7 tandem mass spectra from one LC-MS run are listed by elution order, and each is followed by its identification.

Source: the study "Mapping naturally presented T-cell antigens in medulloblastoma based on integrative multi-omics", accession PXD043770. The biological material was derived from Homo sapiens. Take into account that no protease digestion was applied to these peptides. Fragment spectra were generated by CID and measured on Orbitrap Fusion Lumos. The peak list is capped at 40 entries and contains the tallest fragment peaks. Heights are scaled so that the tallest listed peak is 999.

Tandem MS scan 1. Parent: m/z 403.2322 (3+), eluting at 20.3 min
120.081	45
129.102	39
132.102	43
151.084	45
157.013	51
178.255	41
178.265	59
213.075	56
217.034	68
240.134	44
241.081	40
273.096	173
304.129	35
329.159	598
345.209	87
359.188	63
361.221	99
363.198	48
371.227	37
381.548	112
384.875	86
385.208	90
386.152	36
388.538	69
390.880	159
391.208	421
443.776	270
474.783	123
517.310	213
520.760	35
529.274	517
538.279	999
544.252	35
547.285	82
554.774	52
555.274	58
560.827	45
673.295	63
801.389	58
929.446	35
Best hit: SSFPGKKITSR
Assignment confidence: 0.90
Backbone bonds with an ion: 4 of 10
Interpreted peaks:
- imm F, 120.081
- b_3-H2O, 304.129
- y_9 3+, 345.209
- y_3, 363.198
- y_8 2+, 443.776
- y_9 2+, 517.310
- y_10 2+, 560.827

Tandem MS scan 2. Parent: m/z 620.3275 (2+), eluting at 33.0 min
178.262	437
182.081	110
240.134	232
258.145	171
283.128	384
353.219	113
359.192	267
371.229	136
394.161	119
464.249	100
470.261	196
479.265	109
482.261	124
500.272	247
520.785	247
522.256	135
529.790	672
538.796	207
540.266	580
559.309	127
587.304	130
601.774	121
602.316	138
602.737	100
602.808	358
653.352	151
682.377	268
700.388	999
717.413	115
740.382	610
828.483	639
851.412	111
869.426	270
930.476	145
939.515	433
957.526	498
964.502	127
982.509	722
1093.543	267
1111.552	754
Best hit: KELESIKETY
Assignment confidence: 0.99
Backbone bonds with an ion: 9 of 9
Interpreted peaks:
- y_1, 182.081
- b_2-H2O, 240.134
- b_2, 258.145
- y_2, 283.128
- b_3-H2O, 353.219
- int KET, 359.192
- b_3, 371.229
- y_3-H2O, 394.161
- b_8-H2O 2+, 470.261
- b_8 2+, 479.265
- b_4-H2O, 482.261
- b_4, 500.272
- b_9-H2O 2+, 520.785
- y_4-H2O, 522.256
- b_9 2+, 529.790
- y_4, 540.266
- a_5, 559.309
- b_5, 587.304
- y_5, 653.352
- b_6-H2O, 682.377
- b_6, 700.388
- y_6, 740.382
- b_7, 828.483
- y_7-H2O, 851.412
- y_7, 869.426
- b_8-H2O, 939.515
- b_8, 957.526
- y_8-H2O, 964.502
- y_8, 982.509
- y_9-H2O, 1093.543
- y_9, 1111.552

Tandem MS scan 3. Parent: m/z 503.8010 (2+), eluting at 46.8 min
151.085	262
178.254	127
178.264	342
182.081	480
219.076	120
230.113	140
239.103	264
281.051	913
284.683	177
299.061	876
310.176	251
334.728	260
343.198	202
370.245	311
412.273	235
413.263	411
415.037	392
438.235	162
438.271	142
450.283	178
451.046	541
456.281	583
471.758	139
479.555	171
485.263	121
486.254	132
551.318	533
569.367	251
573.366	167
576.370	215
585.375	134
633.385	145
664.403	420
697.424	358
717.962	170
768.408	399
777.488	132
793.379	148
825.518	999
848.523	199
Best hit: SAALIIQKY
Assignment confidence: 0.99
Backbone bonds with an ion: 7 of 8
Interpreted peaks:
- y_1, 182.081
- b_3, 230.113
- y_2, 310.176
- b_4, 343.198
- int IQK, 370.245
- b_8 2+, 413.263
- y_3, 438.235
- b_5-H2O, 438.271
- b_5, 456.281
- y_4, 551.318
- b_6, 569.367
- y_5, 664.403
- b_7, 697.424
- y_6, 777.488
- b_8, 825.518
- y_7, 848.523

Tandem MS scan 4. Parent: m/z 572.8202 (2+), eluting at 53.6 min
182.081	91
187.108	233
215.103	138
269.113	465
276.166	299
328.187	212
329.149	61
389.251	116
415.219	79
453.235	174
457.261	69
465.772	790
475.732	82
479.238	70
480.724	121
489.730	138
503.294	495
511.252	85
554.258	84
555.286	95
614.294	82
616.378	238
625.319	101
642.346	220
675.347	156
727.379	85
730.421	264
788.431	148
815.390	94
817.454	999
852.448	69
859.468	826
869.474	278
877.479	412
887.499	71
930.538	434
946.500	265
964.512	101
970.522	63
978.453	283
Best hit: DVISNINITR
Assignment confidence: 0.99
Backbone bonds with an ion: 8 of 9
Interpreted peaks:
- a_2, 187.108
- b_2, 215.103
- y_2, 276.166
- b_3, 328.187
- y_3, 389.251
- b_4, 415.219
- y_8-NH3 2+, 457.261
- y_8 2+, 465.772
- y_4, 503.294
- b_5-H2O, 511.252
- y_5, 616.378
- b_6-NH3, 625.319
- b_6, 642.346
- y_6, 730.421
- y_7, 817.454
- b_8-NH3, 852.448
- b_8, 869.474
- y_8, 930.538
- b_9, 970.522
Likely also present: EEVLIHGVSY [z=2] - y_1 182.081, y_2 269.113, y_6 675.347, y_7 788.431, b_8 877.479, y_8 887.499, b_9 964.512

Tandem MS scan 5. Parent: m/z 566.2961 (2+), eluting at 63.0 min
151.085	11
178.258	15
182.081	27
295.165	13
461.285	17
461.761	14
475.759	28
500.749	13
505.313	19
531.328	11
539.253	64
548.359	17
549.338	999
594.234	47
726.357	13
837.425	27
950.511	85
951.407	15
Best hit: GAFLREYLY
Assignment confidence: 0.90
Backbone bonds with an ion: 2 of 8
Interpreted peaks:
- y_1, 182.081
- y_2, 295.165
- b_8 2+, 475.759
- b_7, 837.425
- b_8, 950.511

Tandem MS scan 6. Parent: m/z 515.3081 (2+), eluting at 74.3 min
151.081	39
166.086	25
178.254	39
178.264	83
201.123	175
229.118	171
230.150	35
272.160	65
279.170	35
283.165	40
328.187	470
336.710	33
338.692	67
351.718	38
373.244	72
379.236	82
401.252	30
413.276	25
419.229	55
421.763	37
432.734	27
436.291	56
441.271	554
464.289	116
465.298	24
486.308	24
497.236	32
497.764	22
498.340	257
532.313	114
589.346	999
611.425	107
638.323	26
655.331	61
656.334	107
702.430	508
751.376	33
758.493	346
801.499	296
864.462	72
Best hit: DLVIPFAVR
Assignment confidence: 0.90
Backbone bonds with an ion: 3 of 8
Interpreted peaks:
- a_2, 201.123
- b_2, 229.118
- b_3, 328.187
- y_6 2+, 351.718
- y_7 2+, 401.252
- a_4, 413.276
- b_4, 441.271
- y_5, 589.346
- y_6, 702.430
- y_7, 801.499
Likely also present: TGIFLPILR [z=2] - b_3 272.160, b_4 419.229, y_4 498.340, b_5 532.313, y_5 611.425, y_6 758.493

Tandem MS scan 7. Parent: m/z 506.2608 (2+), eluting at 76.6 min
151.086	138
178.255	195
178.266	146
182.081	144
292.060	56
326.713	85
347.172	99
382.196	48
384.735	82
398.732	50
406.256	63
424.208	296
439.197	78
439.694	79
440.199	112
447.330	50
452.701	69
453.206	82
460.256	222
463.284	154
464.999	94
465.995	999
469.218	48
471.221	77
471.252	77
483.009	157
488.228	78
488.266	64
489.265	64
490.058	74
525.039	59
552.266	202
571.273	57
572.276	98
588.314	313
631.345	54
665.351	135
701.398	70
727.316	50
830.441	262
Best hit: GFAALQLEY
Assignment confidence: 0.99
Backbone bonds with an ion: 5 of 8
Interpreted peaks:
- y_1, 182.081
- b_4, 347.172
- y_3, 424.208
- b_5, 460.256
- y_4, 552.266
- b_6, 588.314
- y_5, 665.351
- b_7, 701.398
- b_8, 830.441